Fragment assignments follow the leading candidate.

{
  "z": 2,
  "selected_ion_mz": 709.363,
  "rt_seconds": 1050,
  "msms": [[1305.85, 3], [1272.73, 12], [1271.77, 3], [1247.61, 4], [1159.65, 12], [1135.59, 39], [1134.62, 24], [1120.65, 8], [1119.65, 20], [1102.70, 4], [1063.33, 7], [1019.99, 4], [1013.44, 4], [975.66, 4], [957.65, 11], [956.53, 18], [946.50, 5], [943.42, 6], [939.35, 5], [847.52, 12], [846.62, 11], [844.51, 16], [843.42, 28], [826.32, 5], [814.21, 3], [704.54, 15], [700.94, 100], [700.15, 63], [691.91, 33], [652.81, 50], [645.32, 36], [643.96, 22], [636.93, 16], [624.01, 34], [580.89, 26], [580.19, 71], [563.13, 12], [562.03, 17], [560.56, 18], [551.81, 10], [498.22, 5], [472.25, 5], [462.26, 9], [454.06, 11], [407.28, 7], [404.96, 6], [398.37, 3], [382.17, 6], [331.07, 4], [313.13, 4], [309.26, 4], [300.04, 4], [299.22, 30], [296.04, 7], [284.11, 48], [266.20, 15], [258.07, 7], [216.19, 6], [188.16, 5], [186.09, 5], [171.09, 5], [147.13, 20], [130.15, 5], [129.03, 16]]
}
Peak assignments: 147.13 [y1 +K], 284.11 [y2 +H], 843.42 [y7], 956.53 [y8 +L], 1119.65 [y9 +Y], 560.56 [y9++], 1247.61 [y10 +Q], 652.81 [y11++ +G], 171.09 [b2 +IG], 299.22 [b3 +Q], 462.26 [b4 +Y], 1134.62 [b10], 1271.77 [b11 +H], 129.03 [y1-H2O], 266.20 [y2-H2O], 382.17 [y3-NH3], 826.32 [y7-NH3], 1102.70 [y9-NH3], 643.96 [y11-H2O++], 645.32 [b6-NH3], 700.15 [prec-H2O++], 844.51 [y7 iso1], 957.65 [y8 iso1], 1120.65 [y9 iso1]
Peptide: IGQYLSSNRDHK (0.99)
Elemental formula: C60H96N20O20
Theoretical neutral mass: 1416.7110 Da
Explained intensity: 47%
Cleavages seen: 7 of 11
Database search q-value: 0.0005
Protein: Neurofibromin (Nf1, Q04690)
Taxon: Mus musculus
Residues the ladder does not order: S6-D10

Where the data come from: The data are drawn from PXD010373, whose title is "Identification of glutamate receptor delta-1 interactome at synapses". Organism(s): Mus musculus. Conditions of this sample: strain: Swiss; material: brain synaptic membrane fraction; time: postnatal day 15; extract: immunoprecipitation, on-bead tryptic digest. Digestion enzyme: trypsin. Peptides were fragmented with HCD and the spectra were recorded on Orbitrap Fusion Lumos. The fragment scans are low resolution (about ±0.5 m/z).